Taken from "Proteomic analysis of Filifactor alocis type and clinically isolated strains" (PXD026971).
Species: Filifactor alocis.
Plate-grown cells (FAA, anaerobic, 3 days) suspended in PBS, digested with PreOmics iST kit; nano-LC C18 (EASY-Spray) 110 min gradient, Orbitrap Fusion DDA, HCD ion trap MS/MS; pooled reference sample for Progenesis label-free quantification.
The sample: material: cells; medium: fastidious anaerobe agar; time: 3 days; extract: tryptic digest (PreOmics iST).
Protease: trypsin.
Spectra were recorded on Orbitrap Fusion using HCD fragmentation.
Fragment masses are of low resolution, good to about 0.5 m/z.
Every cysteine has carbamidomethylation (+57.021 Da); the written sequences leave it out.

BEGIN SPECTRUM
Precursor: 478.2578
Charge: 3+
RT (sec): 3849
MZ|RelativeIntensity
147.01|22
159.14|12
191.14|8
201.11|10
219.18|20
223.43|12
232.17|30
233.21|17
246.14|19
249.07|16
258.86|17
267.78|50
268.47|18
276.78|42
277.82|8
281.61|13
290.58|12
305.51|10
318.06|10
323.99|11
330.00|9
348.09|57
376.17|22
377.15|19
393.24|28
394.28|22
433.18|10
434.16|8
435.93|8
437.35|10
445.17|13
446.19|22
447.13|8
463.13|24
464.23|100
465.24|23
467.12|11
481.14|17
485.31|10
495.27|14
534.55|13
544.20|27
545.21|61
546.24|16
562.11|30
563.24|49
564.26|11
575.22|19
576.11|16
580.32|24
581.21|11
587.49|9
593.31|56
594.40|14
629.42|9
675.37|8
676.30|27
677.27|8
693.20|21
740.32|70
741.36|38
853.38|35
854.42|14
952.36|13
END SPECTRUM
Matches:
1. QQHSVLFEAFVK [firm, 99%]
Modifications: none
Monoisotopic mass: 1431.7510 Da
Matched intensity: 47%
Backbone bonds with an ion: 8 of 11
Source protein: Acetylglutamate kinase (argB, D6GTX9)
Position in protein: 264-275
Taxon: Filifactor alocis
Assignments:
464.23 y4
740.32 y6
593.31 y5
563.24 b5-NH3
741.36 y6 isotope
853.38 y7
393.24 y3
580.32 b5
463.13 b4-H2O
465.24 y4 isotope
147.01 y1
376.17 b3-H2O or y3-NH3
446.19 y4-H2O
575.22 y5-H2O
246.14 y2
481.14 b4
854.42 y7 isotope
952.36 y8 or b8-NH3
290.58 b5 2+
581.21 b5 isotope
564.26 b5-NH3 isotope
485.31 b8 2+
447.13 y4-H2O isotope
675.37 b6-H2O